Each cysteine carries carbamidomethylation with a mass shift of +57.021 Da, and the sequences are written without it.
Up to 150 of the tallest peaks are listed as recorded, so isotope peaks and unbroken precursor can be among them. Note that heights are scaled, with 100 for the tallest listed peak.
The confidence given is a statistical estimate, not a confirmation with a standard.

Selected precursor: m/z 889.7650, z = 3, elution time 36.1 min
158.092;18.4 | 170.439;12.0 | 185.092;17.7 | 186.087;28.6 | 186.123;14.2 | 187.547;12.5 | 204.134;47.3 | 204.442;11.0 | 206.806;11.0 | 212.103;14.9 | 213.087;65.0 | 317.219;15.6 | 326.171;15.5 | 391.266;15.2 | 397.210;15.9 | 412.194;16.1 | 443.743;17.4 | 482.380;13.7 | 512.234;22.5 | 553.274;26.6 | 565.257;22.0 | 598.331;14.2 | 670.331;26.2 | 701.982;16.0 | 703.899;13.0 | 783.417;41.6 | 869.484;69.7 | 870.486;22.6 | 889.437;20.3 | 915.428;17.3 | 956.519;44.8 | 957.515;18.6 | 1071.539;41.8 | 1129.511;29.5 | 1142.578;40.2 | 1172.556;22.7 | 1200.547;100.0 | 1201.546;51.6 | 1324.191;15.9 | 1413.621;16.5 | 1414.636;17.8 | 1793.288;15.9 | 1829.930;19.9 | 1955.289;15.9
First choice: NAAYLHICEGAPDLADSPNNNLIGK (strong, 90%)
Modified residues: only the fixed ones | Molecular formula: C114H179N33O39S | Monoisotopic mass: 2666.2759 Da | Precursor error: -1.0 ppm | Matched intensity: 74% | Cleavages seen: 11 of 24 | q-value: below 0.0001 | Residues the ladder does not order: N1-A2, A3-H6, C8-G10, P12-L14, P18-L22, G24-K25
Peak annotations:
- y2+, 204.134
- y3+, 317.219
- y8+, 869.484
- y9+, 956.519
- y10+, 1071.539
- y11+, 1142.578
- b2+, 186.087
- b6+, 670.331
- b7+, 783.417
- b10+, 1129.511
- b10++, 565.257
- b11+, 1200.547
- y2-H2O+, 186.123
- a2+, 158.092
- a11+, 1172.556
- internal SP, 185.092
- internal PN, 212.103
- internal PD, 213.087
- internal PDL, 326.171
- internal APDL, 397.210
- internal PDLAD, 512.234
- internal PNNNL, 553.274
- y8+ M+1, 870.486
- y9+ M+1, 957.515
- b11+ M+1, 1201.546

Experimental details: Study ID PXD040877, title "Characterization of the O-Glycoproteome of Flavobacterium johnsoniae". The sample material stems from Flavobacterium johnsoniae UW101. Conditions of this sample: strain: UW101; extract: SDS-PAGE gel bands, trypsin digest. Protein cleavage by trypsin. Data were collected on Orbitrap Fusion Lumos.